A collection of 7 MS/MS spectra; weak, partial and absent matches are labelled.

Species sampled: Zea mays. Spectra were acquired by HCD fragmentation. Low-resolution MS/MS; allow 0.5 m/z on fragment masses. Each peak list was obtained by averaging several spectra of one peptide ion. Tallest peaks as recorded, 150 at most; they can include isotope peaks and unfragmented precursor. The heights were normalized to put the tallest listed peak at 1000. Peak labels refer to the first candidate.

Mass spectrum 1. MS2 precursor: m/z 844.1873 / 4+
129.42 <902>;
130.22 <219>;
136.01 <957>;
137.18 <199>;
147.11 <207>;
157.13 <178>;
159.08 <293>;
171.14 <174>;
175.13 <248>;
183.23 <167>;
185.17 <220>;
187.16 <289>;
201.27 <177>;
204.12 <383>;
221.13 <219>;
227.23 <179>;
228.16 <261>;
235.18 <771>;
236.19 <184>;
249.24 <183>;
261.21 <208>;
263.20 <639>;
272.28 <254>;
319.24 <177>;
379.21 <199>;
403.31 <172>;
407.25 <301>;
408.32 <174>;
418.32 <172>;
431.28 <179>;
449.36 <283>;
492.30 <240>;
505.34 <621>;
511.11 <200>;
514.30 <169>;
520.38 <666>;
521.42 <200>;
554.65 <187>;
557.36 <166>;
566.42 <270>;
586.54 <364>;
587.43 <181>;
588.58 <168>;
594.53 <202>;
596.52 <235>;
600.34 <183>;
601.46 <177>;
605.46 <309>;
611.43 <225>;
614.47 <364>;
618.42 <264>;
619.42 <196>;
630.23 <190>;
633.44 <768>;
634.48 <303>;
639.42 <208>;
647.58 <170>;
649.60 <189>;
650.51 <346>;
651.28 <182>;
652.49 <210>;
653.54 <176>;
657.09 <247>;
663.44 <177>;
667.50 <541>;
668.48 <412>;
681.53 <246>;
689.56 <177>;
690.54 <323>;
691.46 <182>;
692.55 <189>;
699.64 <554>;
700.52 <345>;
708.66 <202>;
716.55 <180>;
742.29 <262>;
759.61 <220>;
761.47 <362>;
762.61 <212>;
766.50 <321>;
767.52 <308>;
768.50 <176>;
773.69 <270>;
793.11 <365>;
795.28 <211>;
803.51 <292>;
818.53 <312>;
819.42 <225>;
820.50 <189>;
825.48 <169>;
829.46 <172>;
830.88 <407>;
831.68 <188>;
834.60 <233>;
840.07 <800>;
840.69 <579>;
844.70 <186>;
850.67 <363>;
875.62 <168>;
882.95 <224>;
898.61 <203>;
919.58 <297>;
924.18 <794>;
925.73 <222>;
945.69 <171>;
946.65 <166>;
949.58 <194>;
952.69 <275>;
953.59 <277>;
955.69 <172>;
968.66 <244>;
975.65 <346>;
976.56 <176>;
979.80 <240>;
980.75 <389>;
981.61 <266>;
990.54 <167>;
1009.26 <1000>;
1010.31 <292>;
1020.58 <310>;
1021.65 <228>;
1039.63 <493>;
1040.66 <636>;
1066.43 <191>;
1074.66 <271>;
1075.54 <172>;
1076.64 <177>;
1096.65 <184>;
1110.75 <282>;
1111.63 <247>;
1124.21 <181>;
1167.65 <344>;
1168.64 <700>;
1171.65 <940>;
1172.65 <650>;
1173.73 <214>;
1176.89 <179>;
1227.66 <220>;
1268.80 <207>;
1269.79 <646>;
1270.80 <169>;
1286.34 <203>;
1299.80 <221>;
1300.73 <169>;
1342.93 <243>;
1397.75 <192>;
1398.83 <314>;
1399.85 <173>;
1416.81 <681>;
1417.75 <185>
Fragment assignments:
147.11	y1 +K
204.12	y2 +G
319.24	y3 +D
418.32	y4 +V
505.34	y5 +S
618.42	y6 +I
689.56	y7 +A
803.51	y8 +N
975.65	y10 +GD
1074.66	y11 +V
1171.65	y12 +P
586.54	y12^2+
1299.80	y13 +K
1398.83	y14 +V
793.11	y16^2+ +AD
850.67	y17^2+ +D
924.18	y18^2+ +F
980.75	y19^2+ +I
1009.26	y20^2+ +G
1286.34	b24^2+
1227.66	b11-NH3
1397.75	b13-NH3
650.51	b6 or y13^2+
840.07	p-H2O^4+
136.01	imm Y
976.56	y10 13C
1075.54	y11 13C
1172.65	y12 13C
1300.73	y13 13C
1399.85	y14 13C
Best hit: QASHLLKYDSTLGIFDADVKPVGDNAISVDGK, 0.99

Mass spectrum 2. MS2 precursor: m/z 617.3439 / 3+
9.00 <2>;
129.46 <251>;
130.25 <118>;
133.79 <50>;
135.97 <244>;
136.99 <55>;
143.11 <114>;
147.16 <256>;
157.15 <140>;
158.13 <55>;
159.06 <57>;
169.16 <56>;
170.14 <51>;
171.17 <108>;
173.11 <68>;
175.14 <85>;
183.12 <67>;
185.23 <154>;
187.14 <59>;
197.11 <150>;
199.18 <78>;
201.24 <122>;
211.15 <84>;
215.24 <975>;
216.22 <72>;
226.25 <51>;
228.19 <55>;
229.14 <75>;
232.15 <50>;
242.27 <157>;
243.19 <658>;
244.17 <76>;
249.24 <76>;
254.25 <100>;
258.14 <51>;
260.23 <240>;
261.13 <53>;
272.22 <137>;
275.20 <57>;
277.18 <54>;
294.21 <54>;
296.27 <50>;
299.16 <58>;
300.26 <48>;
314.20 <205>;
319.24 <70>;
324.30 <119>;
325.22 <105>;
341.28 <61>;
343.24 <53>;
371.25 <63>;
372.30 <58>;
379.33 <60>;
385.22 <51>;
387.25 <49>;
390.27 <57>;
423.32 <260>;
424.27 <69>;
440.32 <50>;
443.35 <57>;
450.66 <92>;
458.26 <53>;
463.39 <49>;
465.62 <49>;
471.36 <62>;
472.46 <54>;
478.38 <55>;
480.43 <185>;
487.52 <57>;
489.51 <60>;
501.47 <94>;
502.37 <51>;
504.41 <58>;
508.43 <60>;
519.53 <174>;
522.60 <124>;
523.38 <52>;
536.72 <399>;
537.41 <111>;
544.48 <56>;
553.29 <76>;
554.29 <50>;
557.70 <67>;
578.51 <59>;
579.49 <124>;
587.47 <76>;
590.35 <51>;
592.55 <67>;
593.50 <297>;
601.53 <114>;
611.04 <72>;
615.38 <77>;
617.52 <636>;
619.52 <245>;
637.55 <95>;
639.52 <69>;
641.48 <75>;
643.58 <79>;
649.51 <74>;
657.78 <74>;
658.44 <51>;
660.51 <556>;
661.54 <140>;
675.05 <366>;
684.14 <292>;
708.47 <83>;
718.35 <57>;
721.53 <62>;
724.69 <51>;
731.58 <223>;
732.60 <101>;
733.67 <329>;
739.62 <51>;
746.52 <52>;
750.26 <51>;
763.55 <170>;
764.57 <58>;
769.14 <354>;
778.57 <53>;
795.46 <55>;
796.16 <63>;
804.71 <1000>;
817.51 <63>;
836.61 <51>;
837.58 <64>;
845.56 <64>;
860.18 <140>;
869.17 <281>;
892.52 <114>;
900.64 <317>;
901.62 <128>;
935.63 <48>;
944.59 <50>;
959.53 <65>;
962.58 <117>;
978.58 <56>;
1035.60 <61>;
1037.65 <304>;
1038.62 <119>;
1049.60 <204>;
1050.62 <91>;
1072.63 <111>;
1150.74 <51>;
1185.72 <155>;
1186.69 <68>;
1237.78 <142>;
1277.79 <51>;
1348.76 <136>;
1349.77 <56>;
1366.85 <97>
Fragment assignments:
147.16	y1 +K
260.23	y2 +L
423.32	y3 +Y
649.51	y5 +LL
763.55	y6 +N
900.64	y7 +H
1037.65	y8 +H
519.53	y8^2+
1150.74	y9 +I
1237.78	y10 +S
619.52	y10^2+
1366.85	y11 +E
684.14	y11^2+
733.67	y12^2+ +V
769.14	y13^2+ +A
804.71	y14^2+ +A
536.72	y14^3+
869.17	y15^2+ +E
243.19	b2 +LE
314.20	b3 +A
385.22	b4 +A
544.48	b10^2+
601.53	b11^2+ +N
242.27	y2-H2O
746.52	y6-NH3
1348.76	y11-H2O
675.05	y11-H2O^2+
860.18	y15-H2O^2+
215.24	a2
424.27	y3 13C
764.57	y6 13C
901.62	y7 13C
1038.62	y8 13C
Best hit: LEAAVESIHHNLLYLK, 0.99

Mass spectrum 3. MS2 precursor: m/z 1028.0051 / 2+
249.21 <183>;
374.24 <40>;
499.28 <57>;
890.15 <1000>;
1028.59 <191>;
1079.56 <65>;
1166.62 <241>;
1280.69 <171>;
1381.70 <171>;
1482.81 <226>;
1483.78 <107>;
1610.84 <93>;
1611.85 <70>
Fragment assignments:
1079.56	y10
1166.62	y11 +S
1280.69	y12 +N
1381.70	y13 +T
1482.81	y14 +T
1610.84	y16 +GA
890.15	y18^2+ +PA
374.24	b3 +LYP
249.21	a2
1483.78	y14 13C
1611.85	y16 13C
Best hit: LYPAGATTNSQDGVTDIFGK, 0.90

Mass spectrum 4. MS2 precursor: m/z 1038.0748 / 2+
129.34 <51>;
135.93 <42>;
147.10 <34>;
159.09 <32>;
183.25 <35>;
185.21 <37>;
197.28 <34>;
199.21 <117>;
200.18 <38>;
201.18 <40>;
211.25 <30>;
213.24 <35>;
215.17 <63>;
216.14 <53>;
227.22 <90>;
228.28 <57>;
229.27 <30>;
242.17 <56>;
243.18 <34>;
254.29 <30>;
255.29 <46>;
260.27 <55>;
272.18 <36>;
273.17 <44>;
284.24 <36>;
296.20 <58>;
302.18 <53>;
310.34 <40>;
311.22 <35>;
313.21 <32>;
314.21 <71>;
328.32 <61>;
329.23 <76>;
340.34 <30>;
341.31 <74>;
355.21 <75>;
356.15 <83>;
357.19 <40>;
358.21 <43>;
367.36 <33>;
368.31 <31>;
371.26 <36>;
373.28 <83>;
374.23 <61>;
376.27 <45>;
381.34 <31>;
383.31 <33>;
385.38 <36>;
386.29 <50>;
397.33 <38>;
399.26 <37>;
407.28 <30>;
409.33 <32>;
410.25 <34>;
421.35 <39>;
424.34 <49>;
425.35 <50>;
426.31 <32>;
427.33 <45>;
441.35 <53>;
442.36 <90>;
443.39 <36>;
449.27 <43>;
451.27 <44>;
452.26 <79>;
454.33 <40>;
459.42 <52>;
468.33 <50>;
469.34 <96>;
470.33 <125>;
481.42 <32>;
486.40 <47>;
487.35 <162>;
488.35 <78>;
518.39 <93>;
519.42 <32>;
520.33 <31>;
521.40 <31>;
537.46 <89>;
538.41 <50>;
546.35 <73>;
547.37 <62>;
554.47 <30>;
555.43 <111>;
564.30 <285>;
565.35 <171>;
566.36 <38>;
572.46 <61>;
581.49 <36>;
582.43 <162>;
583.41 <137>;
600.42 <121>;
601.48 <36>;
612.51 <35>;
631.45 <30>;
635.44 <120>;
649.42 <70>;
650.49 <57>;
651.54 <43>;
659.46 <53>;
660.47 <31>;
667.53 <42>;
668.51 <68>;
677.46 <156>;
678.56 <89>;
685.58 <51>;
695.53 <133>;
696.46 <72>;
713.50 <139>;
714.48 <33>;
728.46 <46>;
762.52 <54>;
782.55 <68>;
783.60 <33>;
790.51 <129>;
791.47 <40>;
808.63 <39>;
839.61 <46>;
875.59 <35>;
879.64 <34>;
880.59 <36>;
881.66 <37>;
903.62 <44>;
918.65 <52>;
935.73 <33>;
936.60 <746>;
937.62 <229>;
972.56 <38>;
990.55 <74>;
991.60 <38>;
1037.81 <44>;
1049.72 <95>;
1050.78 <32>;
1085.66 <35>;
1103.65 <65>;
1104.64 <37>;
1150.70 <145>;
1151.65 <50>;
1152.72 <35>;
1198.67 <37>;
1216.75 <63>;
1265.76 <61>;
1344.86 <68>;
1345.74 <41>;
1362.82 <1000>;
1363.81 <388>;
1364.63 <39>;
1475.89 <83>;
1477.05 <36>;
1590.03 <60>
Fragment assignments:
147.10	y1 +K
260.27	y2 +I
373.28	y3 +L
488.35	y4 +D
635.44	y5 +F
839.61	y7 +GF
936.60	y8 +P
1049.72	y9 +L
1150.70	y10 +T
1362.82	y12 +PD
1475.89	y13 +L
227.22	b2 +LL
328.32	b3 +T
385.38	b4 +G
486.40	b5 +T
600.42	b6 +N
713.50	b7 +L
470.33	y4-H2O
1344.86	y12-H2O
310.34	b3-H2O
367.36	b4-H2O
468.33	b5-H2O
469.34	b5-NH3
582.43	b6-H2O
695.53	b7-H2O
199.21	a2
572.46	a6
685.58	a7
601.48	b6 13C
714.48	b7 13C
937.62	y8 13C
1050.78	y9 13C
1151.65	y10 13C
1363.81	y12 13C
1477.05	y13 13C
Best hit: LLTGTNLPDTLPGFFDLIK, 0.99

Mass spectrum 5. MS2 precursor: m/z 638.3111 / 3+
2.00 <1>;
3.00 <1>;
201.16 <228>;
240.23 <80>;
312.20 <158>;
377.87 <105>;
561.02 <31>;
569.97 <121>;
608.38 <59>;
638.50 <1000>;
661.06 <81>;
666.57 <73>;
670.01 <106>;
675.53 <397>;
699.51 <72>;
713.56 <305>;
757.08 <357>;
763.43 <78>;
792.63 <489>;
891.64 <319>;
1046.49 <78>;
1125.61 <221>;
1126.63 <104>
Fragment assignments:
377.87	y6^2+
891.64	y7 +H
1125.61	y9 +SF
675.53	y11^2+ +SH
757.08	y12^2+ +Y
792.63	y13^2+ +A
201.16	b2 +LS
713.56	b12^2+
666.57	y11-H2O^2+
312.20	b3-H2O
1126.63	y9 13C
Best hit: LSEAYSHSFHHELVEK, 0.99

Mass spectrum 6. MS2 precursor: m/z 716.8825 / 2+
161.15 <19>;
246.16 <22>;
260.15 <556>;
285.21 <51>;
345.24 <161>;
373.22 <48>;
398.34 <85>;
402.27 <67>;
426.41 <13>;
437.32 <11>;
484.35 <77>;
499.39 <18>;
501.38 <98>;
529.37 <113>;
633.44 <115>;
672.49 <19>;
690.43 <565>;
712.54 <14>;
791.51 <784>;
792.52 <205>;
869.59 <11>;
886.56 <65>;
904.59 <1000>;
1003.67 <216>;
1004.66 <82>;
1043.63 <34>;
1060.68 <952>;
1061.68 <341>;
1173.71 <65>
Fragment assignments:
633.44	y6
690.43	y7 +G
791.51	y8 +T
904.59	y9 +L
1003.67	y10 +V
1060.68	y11 +G
1173.71	y12 +I
260.15	b3 +MGA
373.22	b4 +I
529.37	b6 +GV
672.49	y7-H2O
886.56	y9-H2O
1043.63	y11-NH3
869.59	b10-H2O
161.15	a2
345.24	a4
501.38	a6
792.52	y8 13C
1004.66	y10 13C
1061.68	y11 13C
Best hit: MGAIGVLTGSSGQVR, 0.99

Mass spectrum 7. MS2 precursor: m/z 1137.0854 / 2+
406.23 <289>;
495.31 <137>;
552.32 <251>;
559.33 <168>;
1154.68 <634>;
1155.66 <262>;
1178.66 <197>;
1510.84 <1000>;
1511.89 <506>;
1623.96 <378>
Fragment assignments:
1154.68	y10
1510.84	y14
1623.96	y15 +L
406.23	y3-NH3
1155.66	y10 13C
1511.89	y14 13C
Best hit: MLQNYLGAEVFQNSLAAYIK, 0.60